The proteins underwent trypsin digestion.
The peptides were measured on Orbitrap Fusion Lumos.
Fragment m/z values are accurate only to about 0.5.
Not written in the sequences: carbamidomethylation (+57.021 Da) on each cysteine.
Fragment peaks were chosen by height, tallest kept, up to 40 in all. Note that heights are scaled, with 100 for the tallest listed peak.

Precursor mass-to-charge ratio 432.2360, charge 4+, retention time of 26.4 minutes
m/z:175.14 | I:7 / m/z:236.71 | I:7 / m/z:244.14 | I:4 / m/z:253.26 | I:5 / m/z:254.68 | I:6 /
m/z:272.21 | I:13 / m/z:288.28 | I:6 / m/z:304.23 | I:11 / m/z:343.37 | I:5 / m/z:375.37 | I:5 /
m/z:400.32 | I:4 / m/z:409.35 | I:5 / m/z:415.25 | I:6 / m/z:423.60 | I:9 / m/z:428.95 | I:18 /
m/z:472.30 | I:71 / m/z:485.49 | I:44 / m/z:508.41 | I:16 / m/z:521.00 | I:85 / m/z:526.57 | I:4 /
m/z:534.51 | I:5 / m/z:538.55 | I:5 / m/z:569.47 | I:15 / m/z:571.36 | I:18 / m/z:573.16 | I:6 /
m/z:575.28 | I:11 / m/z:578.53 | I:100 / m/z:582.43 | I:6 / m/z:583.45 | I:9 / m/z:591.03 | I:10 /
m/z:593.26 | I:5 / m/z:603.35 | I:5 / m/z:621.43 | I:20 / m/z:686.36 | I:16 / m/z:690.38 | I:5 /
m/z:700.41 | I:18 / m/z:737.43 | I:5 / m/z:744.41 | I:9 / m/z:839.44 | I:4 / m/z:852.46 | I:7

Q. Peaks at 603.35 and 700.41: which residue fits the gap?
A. It works out to 97.06, which fits proline (P) (residue mass 97.05).

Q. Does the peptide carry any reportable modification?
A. Nope.

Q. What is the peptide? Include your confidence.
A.
1) LRSDVDAIRPGLEER [0.99]

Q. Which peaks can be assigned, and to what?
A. 175.14 y1 | 236.71 b4++ | 253.26 b2-NH3 | 304.23 y2 | 415.25 y3-H2O | 428.95 y7++ | 472.30 b4 | 485.49 y8++ | 521.00 y9++ | 569.47 y10-H2O++ | 571.36 b5 | 578.53 y10++ | 591.03 b11++ | 603.35 y5 | 686.36 b6 | 700.41 y6 | 839.44 y7-NH3 | 852.46 b8-H2O

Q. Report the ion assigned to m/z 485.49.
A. m/z 485.49 is assigned as y8++, that is, the last 8 residues (IRPGLEER), charge 2+.

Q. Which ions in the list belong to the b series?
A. b4, b5, b6 and b11.